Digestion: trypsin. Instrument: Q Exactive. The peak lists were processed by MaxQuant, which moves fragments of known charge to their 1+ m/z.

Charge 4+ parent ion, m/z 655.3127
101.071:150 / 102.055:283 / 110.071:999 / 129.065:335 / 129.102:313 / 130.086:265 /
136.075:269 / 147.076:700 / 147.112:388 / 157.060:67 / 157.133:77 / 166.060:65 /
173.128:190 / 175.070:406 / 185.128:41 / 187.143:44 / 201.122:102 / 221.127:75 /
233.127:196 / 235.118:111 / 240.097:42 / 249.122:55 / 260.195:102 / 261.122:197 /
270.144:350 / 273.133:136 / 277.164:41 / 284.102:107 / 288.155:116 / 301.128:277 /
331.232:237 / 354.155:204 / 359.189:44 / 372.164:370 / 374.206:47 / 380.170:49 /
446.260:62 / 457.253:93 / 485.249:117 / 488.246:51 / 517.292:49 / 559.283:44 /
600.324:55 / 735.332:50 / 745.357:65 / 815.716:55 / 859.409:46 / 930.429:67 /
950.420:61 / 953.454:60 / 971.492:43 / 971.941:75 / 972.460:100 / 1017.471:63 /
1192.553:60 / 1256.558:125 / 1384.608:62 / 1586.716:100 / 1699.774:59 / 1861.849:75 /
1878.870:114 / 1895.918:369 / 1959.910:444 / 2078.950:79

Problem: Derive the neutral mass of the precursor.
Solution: 2617.222 Da, i.e. (m/z − 1.00728) × 4.

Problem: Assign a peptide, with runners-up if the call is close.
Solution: SSLAYHPYLNAQQQSHEM[Oxidation]ADALK - 99%

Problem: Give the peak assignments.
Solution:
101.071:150 immonium Q / 102.055:283 immonium E / 110.071:999 immonium H / 129.065:335 ? / 129.102:313 y1-H2O / 130.086:265 y1-NH3 /
136.075:269 immonium Y / 147.076:700 a2 / 147.112:388 y1 / 157.060:67 b2-H2O / 157.133:77 internal LA-CO / 166.060:65 ? /
173.128:190 internal SL-CO / 175.070:406 b2 / 185.128:41 internal LA / 187.143:44 ? / 201.122:102 internal SL / 221.127:75 ? /
233.127:196 internal PY-CO / 235.118:111 internal HP / 240.097:42 ? / 249.122:55 ? / 260.195:102 y2 / 261.122:197 internal PY /
270.144:350 b3-H2O / 273.133:136 internal YH-CO / 277.164:41 ? / 284.102:107 ? / 288.155:116 b3 / 301.128:277 internal YH /
331.232:237 y3 / 354.155:204 ? / 359.189:44 b4 / 372.164:370 internal AYH / 374.206:47 internal PYL / 380.170:49 ? /
446.260:62 y4 / 457.253:93 ? / 485.249:117 internal LAYH / 488.246:51 internal PYLN / 517.292:49 y5 / 559.283:44 internal PYLNA /
600.324:55 ? / 735.332:50 ? / 745.357:65 ? / 815.716:55 ? / 859.409:46 ? / 930.429:67 y8 /
950.420:61 ? / 953.454:60 ? / 971.492:43 ? / 971.941:75 y17-NH3++ / 972.460:100 ? / 1017.471:63 y9 /
1192.553:60 ? / 1256.558:125 y11-NH3 / 1384.608:62 y12-NH3 / 1586.716:100 y14 / 1699.774:59 y15 / 1861.849:75 ? /
1878.870:114 ? / 1895.918:369 y17-CH4SO / 1959.910:444 y17 / 2078.950:79 y18-H2O

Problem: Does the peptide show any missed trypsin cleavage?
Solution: Zero.

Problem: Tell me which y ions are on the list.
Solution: y1, y2, y3, y4, y5, y8, y9, y14, y15 and y17.

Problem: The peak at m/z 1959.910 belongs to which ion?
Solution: m/z 1959.910 is due to y17, that is, the last 17 residues (PYLNAQQQSHEMADALK), charge 1+.

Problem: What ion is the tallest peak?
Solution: mz=110.071; ion=immonium H; description=the immonium ion of histidine